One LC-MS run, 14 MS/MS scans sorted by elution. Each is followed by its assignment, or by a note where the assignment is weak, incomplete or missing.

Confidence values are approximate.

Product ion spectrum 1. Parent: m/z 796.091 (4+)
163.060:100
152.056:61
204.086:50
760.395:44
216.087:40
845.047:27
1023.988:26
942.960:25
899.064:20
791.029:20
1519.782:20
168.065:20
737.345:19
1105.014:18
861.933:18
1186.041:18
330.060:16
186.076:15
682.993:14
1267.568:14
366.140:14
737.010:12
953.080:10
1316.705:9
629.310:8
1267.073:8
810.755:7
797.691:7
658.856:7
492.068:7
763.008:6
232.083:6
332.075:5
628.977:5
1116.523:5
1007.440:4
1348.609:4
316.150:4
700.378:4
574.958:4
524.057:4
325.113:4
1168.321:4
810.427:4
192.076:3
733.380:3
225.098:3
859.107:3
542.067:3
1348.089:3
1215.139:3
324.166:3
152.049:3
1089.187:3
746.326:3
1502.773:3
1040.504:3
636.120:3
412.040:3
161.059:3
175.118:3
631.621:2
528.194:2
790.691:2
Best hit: no reliable match

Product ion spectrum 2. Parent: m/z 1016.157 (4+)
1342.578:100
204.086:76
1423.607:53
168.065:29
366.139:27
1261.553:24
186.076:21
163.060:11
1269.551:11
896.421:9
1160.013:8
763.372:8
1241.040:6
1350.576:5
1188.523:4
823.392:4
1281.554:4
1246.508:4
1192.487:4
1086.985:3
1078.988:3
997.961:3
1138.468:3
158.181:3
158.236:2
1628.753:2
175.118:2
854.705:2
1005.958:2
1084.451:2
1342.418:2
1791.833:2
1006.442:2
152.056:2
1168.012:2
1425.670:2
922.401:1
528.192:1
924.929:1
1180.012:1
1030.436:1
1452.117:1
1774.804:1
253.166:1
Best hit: no confident match

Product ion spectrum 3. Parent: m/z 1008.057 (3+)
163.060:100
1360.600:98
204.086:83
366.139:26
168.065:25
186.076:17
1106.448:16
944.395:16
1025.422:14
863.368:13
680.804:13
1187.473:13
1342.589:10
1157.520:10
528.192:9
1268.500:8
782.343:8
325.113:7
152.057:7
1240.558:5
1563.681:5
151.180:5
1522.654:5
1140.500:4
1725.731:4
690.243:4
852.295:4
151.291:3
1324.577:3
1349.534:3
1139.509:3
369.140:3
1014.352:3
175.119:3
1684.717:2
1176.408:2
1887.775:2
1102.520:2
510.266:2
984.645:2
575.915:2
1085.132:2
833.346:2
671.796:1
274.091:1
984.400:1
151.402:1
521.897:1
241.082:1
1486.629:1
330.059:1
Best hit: EEQFN(HexNAc2Hex9)STFR
Probability: 90%
Cleavages seen: 2 of 8
Labelled peaks: 1360.60 Y1, 204.09 ox HexNAc, 366.14 ox HexHexNAc, 168.07 ox HexNAc-2H2O, 186.08 ox HexNAc-H2O, 944.40 Y4++, 1025.42 Y5++, 863.37 Y3++, 680.80 Y1++, 1157.52 Y0, 528.19 ox Hex2HexNAc, 782.34 Y2++, 1563.68 Y2, 1725.73 Y3, 369.14 b3-H2O, 175.12 y1, 1887.78 Y4, 510.27 y4, 575.92 Y3+++, 521.90 Y2+++, 241.08 b2-H2O

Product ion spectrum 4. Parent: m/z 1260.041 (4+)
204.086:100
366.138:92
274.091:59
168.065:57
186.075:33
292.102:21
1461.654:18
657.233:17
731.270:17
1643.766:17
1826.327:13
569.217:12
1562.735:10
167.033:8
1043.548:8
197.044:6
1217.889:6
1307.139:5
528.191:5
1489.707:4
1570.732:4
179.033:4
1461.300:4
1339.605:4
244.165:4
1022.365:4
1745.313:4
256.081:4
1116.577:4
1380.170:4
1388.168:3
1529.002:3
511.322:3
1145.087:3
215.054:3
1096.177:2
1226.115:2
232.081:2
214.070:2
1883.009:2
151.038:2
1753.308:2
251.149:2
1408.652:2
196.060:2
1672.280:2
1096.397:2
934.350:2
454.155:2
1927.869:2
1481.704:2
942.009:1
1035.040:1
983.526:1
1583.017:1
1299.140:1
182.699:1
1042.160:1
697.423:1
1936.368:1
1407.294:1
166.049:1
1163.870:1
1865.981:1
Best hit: LHINHNNLTESVGPLPK, glycosylated (about 3153 Da of glycan, composition uncertain), taking the precursor as the M+1 isotope peak
Probability: 90%
Labelled peaks: 204.09 ox HexNAc, 366.14 ox HexHexNAc, 274.09 ox NeuAc-H2O, 168.07 ox HexNAc-2H2O, 186.08 ox HexNAc-H2O, 292.10 ox NeuAc, 657.23 ox HexHexNAcNeuAc, 1043.55 Y1++, 1307.14 Y4++, 528.19 ox Hex2HexNAc, 244.17 y2, 1116.58 Y1+Fuc++, 1388.17 Y5++, 511.32 y5, 1145.09 Y2++, 1226.12 Y3++, 1883.01 Y0, 251.15 b2, 942.01 Y0++, 697.42 y7

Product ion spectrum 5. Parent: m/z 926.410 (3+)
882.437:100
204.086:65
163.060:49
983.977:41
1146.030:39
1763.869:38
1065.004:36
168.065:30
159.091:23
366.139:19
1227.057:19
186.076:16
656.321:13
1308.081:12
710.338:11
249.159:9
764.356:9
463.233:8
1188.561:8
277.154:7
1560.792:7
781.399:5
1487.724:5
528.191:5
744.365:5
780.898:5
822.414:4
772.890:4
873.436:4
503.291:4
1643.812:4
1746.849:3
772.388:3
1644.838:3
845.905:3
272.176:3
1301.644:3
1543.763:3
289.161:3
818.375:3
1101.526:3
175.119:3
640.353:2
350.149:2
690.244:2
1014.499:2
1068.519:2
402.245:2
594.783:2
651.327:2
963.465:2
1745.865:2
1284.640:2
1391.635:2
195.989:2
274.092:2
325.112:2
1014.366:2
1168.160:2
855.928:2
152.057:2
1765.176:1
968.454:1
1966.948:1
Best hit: LYWISSGN(HexNAc2Hex5)HTINR
Probability: 90%
Cleavages seen: 7 of 12
Labelled peaks: 882.44 Y1++, 204.09 ox HexNAc, 983.98 Y2++, 1146.03 Y4++, 1763.87 Y1, 1065.00 Y3++, 168.07 ox HexNAc-2H2O, 159.09 imm. W, 366.14 ox HexHexNAc, 1227.06 Y5++, 186.08 ox HexNAc-H2O, 656.32 Y2+++, 710.34 Y3+++, 249.16 a2, 764.36 Y4+++, 463.23 b3, 277.15 b2, 1560.79 Y0, 781.40 Y0++ iso1, 528.19 ox Hex2HexNAc, 780.90 Y0++, 503.29 y4, 289.16 y2, 818.38 Y5+++, 175.12 y1, 640.35 y5, 350.15 int. YW, 402.25 y3, 1284.64 y11, 968.45 y9-NH3, 1966.95 Y2

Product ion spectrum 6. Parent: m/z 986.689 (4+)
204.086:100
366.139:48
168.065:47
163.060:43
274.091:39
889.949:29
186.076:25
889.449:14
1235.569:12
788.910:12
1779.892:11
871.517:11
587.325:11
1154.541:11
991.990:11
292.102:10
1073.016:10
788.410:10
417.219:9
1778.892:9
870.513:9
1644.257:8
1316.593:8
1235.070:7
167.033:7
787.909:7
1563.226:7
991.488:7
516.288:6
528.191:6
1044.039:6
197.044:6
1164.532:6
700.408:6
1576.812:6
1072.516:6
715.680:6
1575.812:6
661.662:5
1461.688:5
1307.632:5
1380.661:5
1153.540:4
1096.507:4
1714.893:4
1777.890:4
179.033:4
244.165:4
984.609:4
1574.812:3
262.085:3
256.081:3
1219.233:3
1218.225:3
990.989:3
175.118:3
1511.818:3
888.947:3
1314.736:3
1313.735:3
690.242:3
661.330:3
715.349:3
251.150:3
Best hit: none found

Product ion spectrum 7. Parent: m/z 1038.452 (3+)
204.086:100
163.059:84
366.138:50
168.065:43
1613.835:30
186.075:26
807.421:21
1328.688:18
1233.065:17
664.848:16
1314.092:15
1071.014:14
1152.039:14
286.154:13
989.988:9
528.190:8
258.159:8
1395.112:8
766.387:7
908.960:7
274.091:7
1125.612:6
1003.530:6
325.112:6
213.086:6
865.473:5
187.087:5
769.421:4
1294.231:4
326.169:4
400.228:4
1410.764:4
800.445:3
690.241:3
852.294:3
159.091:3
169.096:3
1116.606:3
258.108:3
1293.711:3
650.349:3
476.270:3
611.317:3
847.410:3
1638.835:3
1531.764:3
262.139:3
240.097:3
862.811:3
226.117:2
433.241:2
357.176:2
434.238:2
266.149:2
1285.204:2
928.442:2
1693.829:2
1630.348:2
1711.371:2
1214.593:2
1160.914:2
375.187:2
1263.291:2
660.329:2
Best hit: VWPDLPNITIDK, glycosylated (about 1703 Da of glycan, composition uncertain)
Probability: 90%
Labelled peaks: 204.09 ox HexNAc, 366.14 ox HexHexNAc, 168.07 ox HexNAc-2H2O, 1613.84 Y1, 186.08 ox HexNAc-H2O, 807.42 Y1++, 1071.01 Y4++, 1152.04 Y5++, 286.15 b2, 989.99 Y3++, 528.19 ox Hex2HexNAc, 258.16 a2, 908.96 Y2++, 1125.61 y10, 213.09 int. PD, 326.17 int. PDL, 1410.76 Y0, 800.45 y7, 159.09 imm. W, 650.35 int. PDLPNI, 476.27 y4, 611.32 b5, 262.14 y2, 660.33 Y3+++

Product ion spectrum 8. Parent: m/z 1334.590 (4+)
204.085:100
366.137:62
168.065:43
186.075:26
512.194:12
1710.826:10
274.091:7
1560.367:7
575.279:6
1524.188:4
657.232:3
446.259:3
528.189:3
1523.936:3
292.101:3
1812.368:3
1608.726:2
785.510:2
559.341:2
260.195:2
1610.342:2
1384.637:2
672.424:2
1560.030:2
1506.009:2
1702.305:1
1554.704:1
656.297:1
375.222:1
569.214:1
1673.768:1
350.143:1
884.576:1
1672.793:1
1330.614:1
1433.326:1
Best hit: VAENNQPMNAHSNFTYDASNQVLLIADLK, glycosylated (about 2118 Da of glycan, composition uncertain)
Probability: 90%
Labelled peaks: 204.09 ox HexNAc, 366.14 ox HexHexNAc, 168.07 ox HexNAc-2H2O, 186.08 ox HexNAc-H2O, 512.19 ox HexHexNAcFuc, 1710.83 Y1++, 446.26 y4, 528.19 ox Hex2HexNAc, 1812.37 Y2++, 785.51 y7, 559.34 y5, 260.20 y2, 672.42 y6, 656.30 b6, 375.22 y3, 884.58 y8

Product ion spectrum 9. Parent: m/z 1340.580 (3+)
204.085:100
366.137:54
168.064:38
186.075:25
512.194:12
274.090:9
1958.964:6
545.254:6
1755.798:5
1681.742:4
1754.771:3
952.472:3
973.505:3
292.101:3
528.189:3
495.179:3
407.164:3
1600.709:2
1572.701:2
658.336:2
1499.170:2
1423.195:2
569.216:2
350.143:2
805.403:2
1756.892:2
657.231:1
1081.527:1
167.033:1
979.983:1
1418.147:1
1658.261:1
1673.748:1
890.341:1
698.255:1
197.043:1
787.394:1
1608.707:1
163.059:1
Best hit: no reliable match

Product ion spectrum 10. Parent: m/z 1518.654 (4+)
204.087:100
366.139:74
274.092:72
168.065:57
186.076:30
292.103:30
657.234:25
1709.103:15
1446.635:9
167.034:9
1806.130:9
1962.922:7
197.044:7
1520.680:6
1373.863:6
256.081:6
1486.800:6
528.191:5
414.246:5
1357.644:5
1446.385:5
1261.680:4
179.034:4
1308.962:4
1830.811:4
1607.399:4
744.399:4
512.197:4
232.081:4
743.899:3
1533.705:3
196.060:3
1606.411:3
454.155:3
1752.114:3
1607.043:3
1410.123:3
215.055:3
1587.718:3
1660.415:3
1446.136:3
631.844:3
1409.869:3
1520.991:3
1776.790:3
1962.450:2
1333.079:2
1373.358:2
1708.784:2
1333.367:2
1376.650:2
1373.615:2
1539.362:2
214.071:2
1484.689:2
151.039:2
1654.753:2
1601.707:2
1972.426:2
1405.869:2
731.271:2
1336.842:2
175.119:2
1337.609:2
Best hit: none found

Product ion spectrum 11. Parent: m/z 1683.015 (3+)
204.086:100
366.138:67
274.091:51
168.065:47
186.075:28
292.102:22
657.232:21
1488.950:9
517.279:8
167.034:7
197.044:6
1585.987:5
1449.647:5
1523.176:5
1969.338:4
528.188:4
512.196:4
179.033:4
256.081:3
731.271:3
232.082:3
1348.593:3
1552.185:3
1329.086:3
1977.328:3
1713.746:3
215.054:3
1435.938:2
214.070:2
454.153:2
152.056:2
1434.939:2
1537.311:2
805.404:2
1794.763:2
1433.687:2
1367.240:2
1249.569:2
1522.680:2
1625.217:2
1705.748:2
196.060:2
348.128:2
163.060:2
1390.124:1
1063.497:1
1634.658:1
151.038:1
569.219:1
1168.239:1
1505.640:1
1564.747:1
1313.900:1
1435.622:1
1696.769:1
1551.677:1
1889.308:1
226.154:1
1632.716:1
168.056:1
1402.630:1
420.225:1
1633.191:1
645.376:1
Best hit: ELPGVC(cam)N(HexNAc4Hex5Fuc1NeuAc2)ETMMALWEEC(cam)KPC(cam)LK at M+1
Probability: 90%
Cleavages seen: 8 of 21
Labelled peaks: 204.09 ox HexNAc, 366.14 ox HexHexNAc, 274.09 ox NeuAc-H2O, 168.07 ox HexNAc-2H2O, 186.08 ox HexNAc-H2O, 292.10 ox NeuAc, 657.23 ox HexHexNAcNeuAc, 517.28 y4, 1449.65 Y1++, 1523.18 Y1+Fuc++ iso1, 528.19 ox Hex2HexNAc, 512.20 ox HexHexNAcFuc, 805.40 y6, 1433.69 y11, 1249.57 y9, 1522.68 Y1+Fuc++, 1063.50 y8, 1564.75 y12, 226.15 int. KP, 1632.72 b14, 420.23 y3, 645.38 y5

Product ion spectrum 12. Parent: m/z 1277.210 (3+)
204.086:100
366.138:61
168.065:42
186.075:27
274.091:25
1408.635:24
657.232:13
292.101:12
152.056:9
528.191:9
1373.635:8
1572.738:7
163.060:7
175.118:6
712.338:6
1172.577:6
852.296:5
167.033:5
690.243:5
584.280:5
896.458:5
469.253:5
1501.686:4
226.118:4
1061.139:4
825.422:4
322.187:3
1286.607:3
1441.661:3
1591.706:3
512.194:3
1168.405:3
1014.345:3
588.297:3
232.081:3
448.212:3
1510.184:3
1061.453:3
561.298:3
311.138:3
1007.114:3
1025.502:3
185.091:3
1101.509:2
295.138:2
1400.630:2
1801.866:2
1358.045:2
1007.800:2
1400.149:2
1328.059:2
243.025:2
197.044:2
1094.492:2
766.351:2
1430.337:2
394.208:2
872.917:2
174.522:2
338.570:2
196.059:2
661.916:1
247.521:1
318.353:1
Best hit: FYATNDTEVAQSNFEALQDFFR carrying about 1216 Da of N-glycan of unsettled composition
Probability: 90%
Labelled peaks: 204.09 ox HexNAc, 366.14 ox HexHexNAc, 168.07 ox HexNAc-2H2O, 186.08 ox HexNAc-H2O, 1408.64 Y1++, 528.19 ox Hex2HexNAc, 1373.64 y11, 1572.74 y13, 175.12 y1, 712.34 y5, 1172.58 y9, 584.28 y4, 896.46 y7, 469.25 y3, 1061.14 Y3+++, 825.42 y6, 322.19 y2, 1286.61 y10, 1510.18 Y2++, 311.14 b2, 1007.11 Y2+++, 1025.50 y8

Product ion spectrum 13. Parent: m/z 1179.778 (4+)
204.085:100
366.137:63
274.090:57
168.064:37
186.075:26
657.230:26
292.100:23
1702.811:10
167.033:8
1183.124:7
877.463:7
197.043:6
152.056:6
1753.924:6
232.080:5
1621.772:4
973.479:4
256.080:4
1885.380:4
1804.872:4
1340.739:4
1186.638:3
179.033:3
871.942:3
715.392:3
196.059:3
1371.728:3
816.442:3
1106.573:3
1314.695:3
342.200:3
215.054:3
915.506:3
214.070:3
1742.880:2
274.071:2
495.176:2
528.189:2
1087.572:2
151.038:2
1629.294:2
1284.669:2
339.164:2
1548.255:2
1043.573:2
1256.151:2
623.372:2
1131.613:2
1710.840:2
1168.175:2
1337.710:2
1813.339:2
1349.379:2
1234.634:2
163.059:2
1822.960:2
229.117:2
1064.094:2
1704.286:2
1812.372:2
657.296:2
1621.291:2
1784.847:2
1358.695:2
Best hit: VELAPLPPWQPVGQN(HexNAc5Hex5Fuc1NeuAc2)FTLR
Probability: 90%
Cleavages seen: 4 of 18
Labelled peaks: 204.09 ox HexNAc, 366.14 ox HexHexNAc, 274.09 ox NeuAc-H2O, 168.06 ox HexNAc-2H2O, 186.08 ox HexNAc-H2O, 657.23 ox HexHexNAcNeuAc, 292.10 ox NeuAc, 1183.12 Y1++, 342.20 b3, 528.19 ox Hex2HexNAc, 1284.67 Y2++, 1256.15 Y1+Fuc++, 623.37 b6, 1131.61 b10, 229.12 b2

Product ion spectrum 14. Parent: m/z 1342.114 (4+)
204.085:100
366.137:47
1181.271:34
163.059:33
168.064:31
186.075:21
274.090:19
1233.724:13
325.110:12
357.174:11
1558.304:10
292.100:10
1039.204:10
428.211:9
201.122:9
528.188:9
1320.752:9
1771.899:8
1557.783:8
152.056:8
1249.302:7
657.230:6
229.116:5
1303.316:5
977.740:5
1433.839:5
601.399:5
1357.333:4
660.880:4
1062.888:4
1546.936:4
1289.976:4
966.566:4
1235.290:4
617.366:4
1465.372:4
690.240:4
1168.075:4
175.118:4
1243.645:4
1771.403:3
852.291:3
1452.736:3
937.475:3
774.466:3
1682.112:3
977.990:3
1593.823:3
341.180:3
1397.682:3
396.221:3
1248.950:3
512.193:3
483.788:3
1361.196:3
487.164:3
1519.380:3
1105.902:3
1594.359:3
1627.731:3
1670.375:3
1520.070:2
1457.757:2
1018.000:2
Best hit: DLQAPLGQSFSC(cam)SNSSIILSPAVHLDLLSLR plus an N-glycan near 2027 Da; its composition is open
Probability: 90%
Labelled peaks: 204.09 ox HexNAc, 366.14 ox HexHexNAc, 1181.27 Y1+++, 168.06 ox HexNAc-2H2O, 186.08 ox HexNAc-H2O, 1233.72 y11, 357.17 b3, 428.21 b4, 201.12 a2, 528.19 ox Hex2HexNAc, 1320.75 y12, 1771.90 Y1++ iso1, 229.12 b2, 1433.84 y13, 601.40 y5, 660.88 y12++, 966.57 y8, 617.37 y11++, 175.12 y1, 1771.40 Y1++, 396.22 int. PLGQ, 483.79 y8++, 1018.00 Y4++++

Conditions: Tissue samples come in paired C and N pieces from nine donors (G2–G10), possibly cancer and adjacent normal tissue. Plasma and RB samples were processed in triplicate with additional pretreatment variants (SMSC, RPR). Protein digestion was performed with trypsin. Tandem mass spectra were obtained by HCD.